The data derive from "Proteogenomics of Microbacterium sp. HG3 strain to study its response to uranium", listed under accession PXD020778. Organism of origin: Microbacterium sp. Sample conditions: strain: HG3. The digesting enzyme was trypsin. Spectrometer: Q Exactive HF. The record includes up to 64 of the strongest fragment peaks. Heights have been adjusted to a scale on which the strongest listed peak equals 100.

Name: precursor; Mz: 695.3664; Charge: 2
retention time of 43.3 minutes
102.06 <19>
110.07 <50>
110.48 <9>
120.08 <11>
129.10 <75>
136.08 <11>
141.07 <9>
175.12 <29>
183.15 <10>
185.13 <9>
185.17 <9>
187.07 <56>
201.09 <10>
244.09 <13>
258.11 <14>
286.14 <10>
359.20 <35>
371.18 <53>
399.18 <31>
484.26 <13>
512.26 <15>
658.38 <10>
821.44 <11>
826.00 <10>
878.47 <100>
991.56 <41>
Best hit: FGGHIGYSVIPSR
ID confidence: very high
Close rivals: -
Mods: none; Formula: C64H96N18O17; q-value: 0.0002; Observed mass: 1388.718 Da
Explained peaks:
175.12 y1
359.20 y3
658.38 y6
821.44 y7
878.47 y8
991.56 y9
399.18 b4
512.26 b5
371.18 a4
484.26 a5
110.07 imm H
120.08 imm F
136.08 imm Y